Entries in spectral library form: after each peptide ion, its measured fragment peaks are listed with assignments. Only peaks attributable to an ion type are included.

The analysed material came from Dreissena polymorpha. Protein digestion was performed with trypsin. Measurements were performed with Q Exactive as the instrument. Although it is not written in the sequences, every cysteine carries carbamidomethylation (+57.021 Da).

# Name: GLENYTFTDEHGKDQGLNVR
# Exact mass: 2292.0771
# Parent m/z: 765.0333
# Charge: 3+
Product m/z|Int.|label
171.1126|5755|b2
175.1187|9294|y1
216.0976|786|EN-CO internal
226.0811|2300|EN-H2O internal
244.0920|2892|EN internal
250.1174|1653|NY-CO internal
267.1078|787|EH internal
278.1125|911|NY internal
300.1542|845|b3
388.2302|946|y3
558.3311|2438|y5
562.3015|4893|y10++
617.8126|1912|y11-H2O++
626.8176|2487|y11++
684.3257|1957|y12++
686.3932|6748|y6
734.8578|5522|y13++
799.3783|1893|y14-H2O++
801.4234|4282|y7
808.3976|6455|y14++
849.9082|964|y15-H2O++
850.4164|1486|y15-NH3++
858.9196|8590|y15++
929.5014|2570|y8
940.4445|3750|y16++
986.5391|9999|y9
988.9526|950|y17-NH3++
989.4539|1732|y17-NH3++ isotope
997.4688|2996|y17++
1052.9772|851|y18-H2O++
1053.4856|1766|y18-NH3++
1123.5934|5144|y10
1252.6173|2017|y11
1468.6902|2173|y13
Reliability: secure

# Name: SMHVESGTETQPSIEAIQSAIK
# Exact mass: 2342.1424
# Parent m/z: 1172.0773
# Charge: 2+
Product m/z|Int.|label
237.1341|543|HV internal
260.1974|438|y2
331.2355|435|y3
338.1270|2773|b3-H2O
348.1669|414|HVE-H2O internal
356.1386|9999|b3
366.1768|462|HVE internal
418.2657|1976|y4
427.2132|2025|a4
455.2058|4172|b4
498.2584|1244|PSIEA internal
546.3230|1981|y5
584.2495|3593|b5
611.3410|593|PSIEAI internal
671.2808|1647|b6
728.3000|644|b7
730.4436|1160|y7
859.4811|1553|y8
940.3831|514|b9-H2O
958.3958|577|b9
1041.4408|640|b10-H2O
1059.4363|1311|b10
1156.6609|7494|y11
1169.4896|810|b11-H2O
1187.5160|3349|b11
1267.6744|511|y12-NH3
1284.7181|588|y12
1385.7528|1750|y13
1514.7958|505|y14
1672.8721|1239|y16
1684.7357|742|b16
1759.8907|1643|y17
1871.9376|561|y18-NH3
1888.9353|1867|y18
Reliability: secure

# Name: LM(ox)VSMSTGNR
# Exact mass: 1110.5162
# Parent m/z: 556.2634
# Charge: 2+
Product m/z|Int.|label
86.0970|9999|Imm-L/I
87.0558|335|Imm-N
104.0532|817|Imm-M
112.0874|709|Imm-R-NH3
158.0924|782|y1-NH3
175.1193|2875|y1
197.1287|2208|b2-CH4SO
261.1267|5453|b2
272.1354|350|y2-NH3
296.1963|335|b3-CH4SO
346.1835|356|y3
360.1956|331|b3
447.2300|750|b4
524.2638|827|prec-CH4SO++
534.2649|2455|y5
734.3248|335|y7-H2O
735.3130|298|y7-NH3
752.3359|6810|y7
833.3871|349|y8-H2O
851.4047|8389|y8
Reliability: secure